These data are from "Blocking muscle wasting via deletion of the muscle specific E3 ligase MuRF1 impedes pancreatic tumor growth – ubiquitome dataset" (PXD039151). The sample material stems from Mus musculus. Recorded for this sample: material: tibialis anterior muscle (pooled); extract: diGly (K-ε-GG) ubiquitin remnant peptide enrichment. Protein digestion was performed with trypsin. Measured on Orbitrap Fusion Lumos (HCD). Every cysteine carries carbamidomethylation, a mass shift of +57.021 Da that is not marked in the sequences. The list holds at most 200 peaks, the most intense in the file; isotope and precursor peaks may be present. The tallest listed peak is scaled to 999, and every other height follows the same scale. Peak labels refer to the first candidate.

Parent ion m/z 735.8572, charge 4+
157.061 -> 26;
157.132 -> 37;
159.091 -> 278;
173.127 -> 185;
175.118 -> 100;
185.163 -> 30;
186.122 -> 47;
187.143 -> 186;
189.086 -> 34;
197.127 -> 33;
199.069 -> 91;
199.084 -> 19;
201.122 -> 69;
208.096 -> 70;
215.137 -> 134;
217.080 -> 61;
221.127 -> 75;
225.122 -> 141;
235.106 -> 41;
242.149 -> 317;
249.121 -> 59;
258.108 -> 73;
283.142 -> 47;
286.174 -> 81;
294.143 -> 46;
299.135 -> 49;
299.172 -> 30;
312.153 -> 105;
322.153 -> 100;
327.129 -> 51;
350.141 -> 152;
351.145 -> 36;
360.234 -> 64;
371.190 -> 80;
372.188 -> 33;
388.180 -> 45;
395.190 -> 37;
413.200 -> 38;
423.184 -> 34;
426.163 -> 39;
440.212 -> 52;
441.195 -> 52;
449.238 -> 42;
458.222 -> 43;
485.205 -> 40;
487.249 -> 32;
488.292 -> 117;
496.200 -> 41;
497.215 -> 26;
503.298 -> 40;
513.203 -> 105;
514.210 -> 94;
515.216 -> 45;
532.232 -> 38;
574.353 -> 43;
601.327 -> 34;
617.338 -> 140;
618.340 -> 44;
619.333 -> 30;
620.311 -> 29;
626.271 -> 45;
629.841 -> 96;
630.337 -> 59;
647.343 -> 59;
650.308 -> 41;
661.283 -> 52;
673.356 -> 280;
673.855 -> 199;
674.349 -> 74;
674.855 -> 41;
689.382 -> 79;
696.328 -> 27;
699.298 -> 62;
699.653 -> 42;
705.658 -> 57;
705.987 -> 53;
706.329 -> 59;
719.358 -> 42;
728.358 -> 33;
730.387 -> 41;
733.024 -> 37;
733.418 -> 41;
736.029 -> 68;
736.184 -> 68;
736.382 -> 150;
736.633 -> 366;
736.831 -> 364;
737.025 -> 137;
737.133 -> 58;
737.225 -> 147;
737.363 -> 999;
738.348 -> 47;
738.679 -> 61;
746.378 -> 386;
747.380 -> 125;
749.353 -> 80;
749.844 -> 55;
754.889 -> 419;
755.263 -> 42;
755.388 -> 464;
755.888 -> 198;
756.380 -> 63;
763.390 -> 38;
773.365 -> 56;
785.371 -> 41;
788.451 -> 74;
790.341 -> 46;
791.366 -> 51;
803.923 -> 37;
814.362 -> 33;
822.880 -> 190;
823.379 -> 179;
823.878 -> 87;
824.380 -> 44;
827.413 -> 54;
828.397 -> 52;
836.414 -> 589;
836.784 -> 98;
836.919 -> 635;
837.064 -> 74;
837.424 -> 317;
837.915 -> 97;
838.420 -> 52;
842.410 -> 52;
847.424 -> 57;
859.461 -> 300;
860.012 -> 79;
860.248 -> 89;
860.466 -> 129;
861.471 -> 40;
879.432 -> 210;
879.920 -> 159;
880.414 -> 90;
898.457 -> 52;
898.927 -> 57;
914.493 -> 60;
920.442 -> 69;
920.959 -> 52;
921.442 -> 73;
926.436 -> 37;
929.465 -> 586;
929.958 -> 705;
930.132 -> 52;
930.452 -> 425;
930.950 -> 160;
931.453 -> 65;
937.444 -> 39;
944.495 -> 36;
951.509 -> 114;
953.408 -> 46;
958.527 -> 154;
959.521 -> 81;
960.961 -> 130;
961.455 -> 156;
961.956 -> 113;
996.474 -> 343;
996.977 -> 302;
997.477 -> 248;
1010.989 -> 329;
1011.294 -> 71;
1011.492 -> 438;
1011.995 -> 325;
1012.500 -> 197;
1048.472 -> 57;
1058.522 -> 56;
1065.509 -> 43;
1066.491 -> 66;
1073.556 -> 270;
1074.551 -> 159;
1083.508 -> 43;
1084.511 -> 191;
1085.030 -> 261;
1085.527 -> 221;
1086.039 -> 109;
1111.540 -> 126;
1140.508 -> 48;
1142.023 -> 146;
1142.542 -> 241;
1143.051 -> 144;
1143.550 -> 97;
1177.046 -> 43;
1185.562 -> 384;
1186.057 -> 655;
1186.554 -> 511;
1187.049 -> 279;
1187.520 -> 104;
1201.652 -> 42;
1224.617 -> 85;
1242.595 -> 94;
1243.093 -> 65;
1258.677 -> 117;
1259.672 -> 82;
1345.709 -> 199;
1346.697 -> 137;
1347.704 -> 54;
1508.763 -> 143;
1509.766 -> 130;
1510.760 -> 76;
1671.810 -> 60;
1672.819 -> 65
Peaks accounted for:
* 175.118 = y(1) +R
* 360.234 = y(3) +GK
* 488.292 = y(4) +Q
* 617.338 = y(5) +E
* 746.378 = y(6) +E
* 859.461 = y(7) +I
* 958.527 = y(8) +V
* 1073.556 = y(9) +D
* 1201.652 = y(10) +K
* 601.327 = y(10)++
* 1258.677 = y(11) +G
* 629.841 = y(11)++
* 1345.709 = y(12) +S
* 673.356 = y(12)++
* 449.238 = y(12)+++
* 1508.763 = y(13) +Y
* 754.889 = y(13)++
* 1671.810 = y(14) +Y
* 836.414 = y(14)++
* 929.465 = y(15)++ +W
* 1010.989 = y(16)++ +Y
* 1084.511 = y(17)++ +F
* 1142.023 = y(18)++ +D
* 1185.562 = y(19)++ +S
* 828.397 = y(20)+++ +I
* 242.149 = b(2) +LQ
* 371.190 = b(3) +E
* 458.222 = b(4) +S
* 773.365 = b(7) +ISD
* 920.442 = b(8) +F
* 1083.508 = b(9) +Y
* 728.358 = y(6)-H2O
* 827.413 = y(14)-H2O++
* 920.959 = y(15)-NH3++
* 1177.046 = y(19)-NH3++
* 225.122 = b(2)-NH3
* 440.212 = b(4)-H2O
* 441.195 = b(4)-NH3
* 1066.491 = b(9)-NH3
* 173.127 = int(SI-CO)
* 186.122 = int(GK)
* 189.086 = int(ES-CO)
* 199.069 = int(ES-H2O)
* 201.122 = int(SI)
* 217.080 = int(ES)
* 258.108 = int(QE)
* 388.180 = int(SGKD)
* 426.163 = int(DFY)
* 497.215 = int(FYW)
* 159.091 = imm W
* 618.340 = y(5) isotope
* 630.337 = y(11)++ isotope
* 673.855 = y(12)++ isotope
* 747.380 = y(6) isotope
* 755.388 = y(13)++ isotope
* 755.888 = y(13)++ 2nd isotope
* 836.919 = y(14)++ isotope
* 837.424 = y(14)++ 2nd isotope
* 860.466 = y(7) isotope
* 861.471 = y(7) 2nd isotope
* 921.442 = b(8) isotope
* 1011.492 = y(16)++ isotope
* 1011.995 = y(16)++ 2nd isotope
* 1012.500 = y(16)++ 3rd isotope
* 1074.551 = y(9) isotope
* 1186.057 = y(19)++ isotope
* 1186.554 = y(19)++ 2nd isotope
* 1187.049 = y(19)++ 3rd isotope
* 1259.672 = y(11) isotope
* 1509.766 = y(13) isotope
* 1510.760 = y(13) 2nd isotope
* 1672.819 = y(14) isotope
Peptide candidates:
* LQESISDFYWYYSGKDVIEEQGKR (near certain, 99%)
Chemical formula: C134H194N32O43
Calculated monoisotopic mass: 2939.3978 Da
Mass error: +0.7 ppm
Intensity explained: 49%
Cleavages seen: 21 of 23
Protein: Ryanodine receptor 1 (Ryr1, E9PZQ0)
Taxon: Mus musculus